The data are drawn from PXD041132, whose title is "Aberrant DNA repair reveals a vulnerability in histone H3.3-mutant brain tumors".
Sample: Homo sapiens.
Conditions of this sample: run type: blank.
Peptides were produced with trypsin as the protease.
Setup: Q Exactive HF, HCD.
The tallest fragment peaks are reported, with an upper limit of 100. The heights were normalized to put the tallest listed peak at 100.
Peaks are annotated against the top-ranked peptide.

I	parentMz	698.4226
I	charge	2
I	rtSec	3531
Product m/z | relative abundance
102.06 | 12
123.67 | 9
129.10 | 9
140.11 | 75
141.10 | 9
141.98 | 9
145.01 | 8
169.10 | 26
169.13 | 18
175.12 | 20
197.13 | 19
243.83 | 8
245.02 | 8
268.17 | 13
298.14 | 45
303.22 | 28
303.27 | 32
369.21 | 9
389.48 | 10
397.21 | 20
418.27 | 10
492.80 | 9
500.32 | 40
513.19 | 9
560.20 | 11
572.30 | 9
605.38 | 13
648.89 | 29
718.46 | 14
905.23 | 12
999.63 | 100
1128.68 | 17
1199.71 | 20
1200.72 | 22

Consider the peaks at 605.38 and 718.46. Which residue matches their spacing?
The step is 113.08; leucine or isoleucine (L/I) has residue mass 113.08 and matches it.

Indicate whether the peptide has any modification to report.
Yes, propionylation on K6.

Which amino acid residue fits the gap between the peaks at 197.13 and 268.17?
Difference 71.04, in line with alanine (A) (residue mass 71.04).

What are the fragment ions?
- 102.06: imm. E
- 141.10: int. PA-CO
- 169.10: int. PA
- 169.13: a2
- 175.12: y1
- 197.13: b2
- 268.17: b3
- 298.14: int. PAE
- 369.21: a4
- 397.21: b4
- 500.32: y8++
- 605.38: y5
- 648.89: y11++
- 718.46: y6
- 999.63: y8
- 1128.68: y9
- 1199.71: y10
- 1200.72: y10 13C

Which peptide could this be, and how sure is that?
VPAEPK[Propionyl]LAFVIR, probability 0.90